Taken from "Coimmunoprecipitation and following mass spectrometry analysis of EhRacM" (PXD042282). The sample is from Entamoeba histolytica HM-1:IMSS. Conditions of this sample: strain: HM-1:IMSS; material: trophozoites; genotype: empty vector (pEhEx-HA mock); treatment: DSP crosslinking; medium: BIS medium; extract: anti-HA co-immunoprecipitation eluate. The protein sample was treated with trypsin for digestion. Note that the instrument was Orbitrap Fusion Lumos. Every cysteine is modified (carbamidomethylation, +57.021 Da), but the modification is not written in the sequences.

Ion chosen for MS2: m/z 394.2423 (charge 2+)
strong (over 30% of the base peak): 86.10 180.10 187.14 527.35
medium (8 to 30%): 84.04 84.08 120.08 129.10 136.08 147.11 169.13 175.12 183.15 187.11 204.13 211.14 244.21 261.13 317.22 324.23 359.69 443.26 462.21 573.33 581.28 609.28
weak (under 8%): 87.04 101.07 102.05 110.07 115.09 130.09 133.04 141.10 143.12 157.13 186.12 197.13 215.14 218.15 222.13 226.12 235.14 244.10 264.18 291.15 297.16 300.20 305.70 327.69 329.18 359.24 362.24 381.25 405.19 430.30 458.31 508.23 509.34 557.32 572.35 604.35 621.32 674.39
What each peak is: 84.08 = K-NH3 immonium; 86.10 = L/I immonium; 129.10 = y1-H2O; 130.09 = y1-NH3; 147.11 = y1; 186.12 = y2-H2O; 187.11 = y2-NH3; 197.13 = b2-CH4SO; 204.13 = y2; 261.13 = b2; 264.18 = y5++; 317.22 = y3; 324.23 = internal PLL; 329.18 = y6-NH3++; 362.24 = prec-CH4SO++; 381.25 = internal PLLG; 430.30 = y4; 527.35 = y5; 674.39 = y6
Sequence: LM(ox)PLLGK (99%)
Calculated monoisotopic mass: 786.4673 Da; Mass error: +3.4 ppm; Explained intensity: 42%; Protein's organism: Entamoeba histolytica; Residues the ladder does not order: none